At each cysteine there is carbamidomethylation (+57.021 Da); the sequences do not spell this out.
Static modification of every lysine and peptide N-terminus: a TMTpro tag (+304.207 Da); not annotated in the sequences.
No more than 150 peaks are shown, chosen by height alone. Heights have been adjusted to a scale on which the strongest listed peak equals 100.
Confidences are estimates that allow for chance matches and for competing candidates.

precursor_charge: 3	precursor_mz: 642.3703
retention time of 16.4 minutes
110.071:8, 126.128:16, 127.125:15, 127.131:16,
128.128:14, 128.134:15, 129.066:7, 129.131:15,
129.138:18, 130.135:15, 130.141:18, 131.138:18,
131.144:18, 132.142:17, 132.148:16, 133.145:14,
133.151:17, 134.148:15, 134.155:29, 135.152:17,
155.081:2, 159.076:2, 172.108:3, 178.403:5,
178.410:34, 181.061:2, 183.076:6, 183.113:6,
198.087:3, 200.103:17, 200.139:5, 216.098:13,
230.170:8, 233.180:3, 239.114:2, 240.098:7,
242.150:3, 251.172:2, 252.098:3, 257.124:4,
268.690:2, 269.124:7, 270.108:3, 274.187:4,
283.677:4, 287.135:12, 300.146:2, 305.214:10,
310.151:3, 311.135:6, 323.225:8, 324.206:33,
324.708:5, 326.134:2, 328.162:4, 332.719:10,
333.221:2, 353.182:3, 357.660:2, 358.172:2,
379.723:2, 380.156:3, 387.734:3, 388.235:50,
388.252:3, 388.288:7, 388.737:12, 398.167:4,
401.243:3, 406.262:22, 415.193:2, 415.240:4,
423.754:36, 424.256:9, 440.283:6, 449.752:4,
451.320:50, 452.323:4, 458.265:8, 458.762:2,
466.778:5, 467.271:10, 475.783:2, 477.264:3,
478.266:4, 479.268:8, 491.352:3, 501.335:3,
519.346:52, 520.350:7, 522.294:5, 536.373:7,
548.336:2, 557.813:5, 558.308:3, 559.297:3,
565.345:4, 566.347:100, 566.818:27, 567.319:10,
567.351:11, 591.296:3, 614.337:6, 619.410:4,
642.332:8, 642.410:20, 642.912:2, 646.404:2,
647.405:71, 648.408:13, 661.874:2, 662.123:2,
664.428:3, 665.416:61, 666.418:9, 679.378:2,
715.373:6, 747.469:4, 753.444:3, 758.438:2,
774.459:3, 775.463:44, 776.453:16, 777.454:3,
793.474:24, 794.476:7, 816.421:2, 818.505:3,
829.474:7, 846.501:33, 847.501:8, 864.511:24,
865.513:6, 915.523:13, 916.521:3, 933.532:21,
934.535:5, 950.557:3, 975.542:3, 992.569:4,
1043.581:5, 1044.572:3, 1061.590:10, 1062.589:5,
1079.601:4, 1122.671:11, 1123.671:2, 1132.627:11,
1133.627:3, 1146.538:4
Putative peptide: TLQQASQAQVDK [99%]
Precursor mass error: +0.8 ppm
From protein: Importin subunit beta-1 (KPNB1, Q14974)
Position in protein: 738-749
Fragment annotation: 126.128 tag reporter; 127.125 tag reporter; 127.131 tag reporter; 128.128 tag reporter; 128.134 tag reporter; 129.131 tag reporter; 129.138 tag reporter; 130.135 tag reporter; 130.141 tag reporter; 131.138 tag reporter; 131.144 tag reporter; 132.142 tag reporter; 132.148 tag reporter; 133.145 tag reporter; 133.151 tag reporter; 134.148 tag reporter; 134.155 tag reporter; 135.152 tag reporter; 159.076 int. AS; 172.108 int. QA-CO; 198.087 int. SQ-H2O; 200.103 int. QA; 216.098 int. SQ; 242.150 int. LQ; 257.124 int. QQ; 269.124 int. QAS-H2O; 283.677 y2(2+); 287.135 int. QAS; 305.214 cleaved tag; 324.206 y3-H2O(2+); 324.708 y3-H2O(2+) M+1; 328.162 int. QQA; 358.172 int. ASQA; 388.235 y4-H2O(2+); 388.737 y4-H2O(2+) M+1; 406.262 b1; 415.193 int. QQAS; 423.754 y5-H2O(2+); 424.256 y5-H2O(2+) M+1; 451.320 y1; 452.323 y1 M+1; 491.352 a2; 501.335 b2-H2O; 519.346 b2; 520.350 b2 M+1; 548.336 y2-H2O; 566.347 y2; 566.818 y8-H2O(2+); 567.319 y8-H2O(2+) M+1; 567.351 y2 M+1; 619.410 a3; 647.405 b3; 648.408 b3 M+1; 665.416 y3; 666.418 y3 M+1; 747.469 a4; 758.438 b4-NH3; 775.463 b4; 776.453 y4-NH3; 777.454 y4-NH3 M+1; 793.474 y4; 794.476 y4 M+1; 818.505 a5; 829.474 b5-NH3; 846.501 b5; 847.501 b5 M+1; 864.511 y5; 865.513 y5 M+1; 915.523 b6-H2O; 916.521 b6-H2O M+1; 933.532 b6; 934.535 b6 M+1; 975.542 y6-NH3; 992.569 y6; 1043.581 b7-H2O; 1061.590 b7; 1062.589 b7 M+1; 1079.601 y7; 1132.627 b8; 1133.627 b8 M+1

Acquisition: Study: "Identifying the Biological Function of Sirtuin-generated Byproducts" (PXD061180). The biological source of the sample is Homo sapiens. The sample: strain: HCT116; material: cell lysate; extract: soluble fraction after 48-58 °C heat gradient; multiplexed treatments: water control, O-acetyl-ADP-ribose, ADP-ribose, nicotinamide, NAD, AMP (1 mM each). Peptides were produced with trypsin as the protease. Acquisition details: instrument Orbitrap Fusion Lumos, fragmentation HCD.